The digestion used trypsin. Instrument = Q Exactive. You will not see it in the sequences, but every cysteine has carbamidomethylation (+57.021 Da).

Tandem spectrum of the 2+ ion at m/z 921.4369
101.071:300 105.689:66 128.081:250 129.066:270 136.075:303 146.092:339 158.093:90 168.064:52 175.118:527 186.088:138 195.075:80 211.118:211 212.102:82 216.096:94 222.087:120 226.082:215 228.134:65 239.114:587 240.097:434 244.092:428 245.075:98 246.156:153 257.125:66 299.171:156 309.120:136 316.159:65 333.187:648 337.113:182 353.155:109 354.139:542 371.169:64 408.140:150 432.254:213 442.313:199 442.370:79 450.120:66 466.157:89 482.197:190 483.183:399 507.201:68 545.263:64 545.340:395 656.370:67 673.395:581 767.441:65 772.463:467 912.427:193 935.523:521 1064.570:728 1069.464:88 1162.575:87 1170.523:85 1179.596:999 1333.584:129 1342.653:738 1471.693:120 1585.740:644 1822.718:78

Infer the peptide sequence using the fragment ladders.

Precursor at m/z 921.4369 and 2+, hence neutral mass 1840.859 Da.

Here is the y series, read from the C-terminus and starting from water plus a proton (19.018):
y1 175.118: +156.100 = R
y2 246.156: +71.038 = A
y3 333.187: +87.031 = S
y4 432.254: +99.067 = V
y5 545.340: +113.086 = L/I
y6 673.395: +128.055 = Q
y7 772.463: +99.068 = V
y8 935.523: +163.060 = Y
y9 1064.570: +129.047 = E
y10 1179.596: +115.026 = D
y11 1342.653: +163.057 = Y
y12 1471.693: +129.040 = E
y13 1585.740: +114.047 = N
From the last y ion up to MH+: 256.13 = a mass that would fit Q + Q

b series read N-terminus first; origin at a proton (1.007):
b2 257.125: +256.118 = a mass that would fit Q + Q
b3 371.169: +114.044 = N

Putting the steps together: [gap 256.118]NEYDEYVQLVSAR. This is not a full sequence. L = Leu or Ile.

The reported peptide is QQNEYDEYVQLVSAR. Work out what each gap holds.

256.118: QQ, 256.117 by calculation
The peptide's calculated mass is 1840.859 Da.

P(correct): 0.99
Interpreted peaks: a1 at 101.071, imm. Y at 136.075, y1-NH3 at 158.093, y1 at 175.118, internal NE-CO at 216.096, internal NE-H2O at 226.082, internal VQ at 228.134, b2-H2O at 239.114, b2-NH3 at 240.097, internal NE at 244.092, internal DE at 245.075, y2 at 246.156, b2 at 257.125, y3-NH3 at 316.159, y3 at 333.187, b3-H2O at 353.155, b3-NH3 at 354.139, b3 at 371.169, internal EYD at 408.140, y4 at 432.254, b4-H2O at 482.197, b4-NH3 at 483.183, y5 at 545.340, y6-NH3 at 656.370, y6 at 673.395, y7 at 772.463, parent-H2O^2 at 912.427, y8 at 935.523, y9 at 1064.570, y10-NH3 at 1162.575, y10 at 1179.596, y11 at 1342.653, y12 at 1471.693, y13 at 1585.740